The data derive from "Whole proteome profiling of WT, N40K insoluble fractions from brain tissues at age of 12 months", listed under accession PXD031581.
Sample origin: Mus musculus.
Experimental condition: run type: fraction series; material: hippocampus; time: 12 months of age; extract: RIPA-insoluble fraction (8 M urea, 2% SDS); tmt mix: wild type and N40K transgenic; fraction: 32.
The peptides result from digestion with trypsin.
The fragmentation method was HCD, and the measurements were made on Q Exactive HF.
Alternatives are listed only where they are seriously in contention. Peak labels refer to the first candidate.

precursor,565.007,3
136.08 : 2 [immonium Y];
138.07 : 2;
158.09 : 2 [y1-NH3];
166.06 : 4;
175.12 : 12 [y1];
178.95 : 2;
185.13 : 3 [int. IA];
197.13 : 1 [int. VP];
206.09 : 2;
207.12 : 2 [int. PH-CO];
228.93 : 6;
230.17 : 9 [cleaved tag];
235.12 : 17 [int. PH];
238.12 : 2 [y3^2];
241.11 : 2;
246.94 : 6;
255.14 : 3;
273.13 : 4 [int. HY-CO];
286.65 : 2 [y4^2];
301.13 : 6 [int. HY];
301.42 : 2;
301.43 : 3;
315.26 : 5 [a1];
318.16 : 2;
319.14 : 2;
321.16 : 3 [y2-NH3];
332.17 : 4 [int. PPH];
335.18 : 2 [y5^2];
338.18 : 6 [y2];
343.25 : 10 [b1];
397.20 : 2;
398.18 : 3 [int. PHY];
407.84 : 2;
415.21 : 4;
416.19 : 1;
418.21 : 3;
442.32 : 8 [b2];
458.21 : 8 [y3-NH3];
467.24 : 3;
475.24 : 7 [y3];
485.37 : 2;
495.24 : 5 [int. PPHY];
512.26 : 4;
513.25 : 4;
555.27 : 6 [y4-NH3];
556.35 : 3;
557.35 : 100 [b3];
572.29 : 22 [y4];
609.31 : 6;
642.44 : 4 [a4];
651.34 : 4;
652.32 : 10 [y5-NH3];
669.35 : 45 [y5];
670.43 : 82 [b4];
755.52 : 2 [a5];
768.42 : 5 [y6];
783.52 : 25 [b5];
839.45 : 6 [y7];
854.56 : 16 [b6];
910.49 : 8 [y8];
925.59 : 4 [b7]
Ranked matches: {"[TMT6plex]-LVDIIAAVPPHYR": "99%"}
PTMs: a TMT 6/10/11-plex tag on the N-terminus
Chemical formula: C77[13C]4H130N19[15N]O19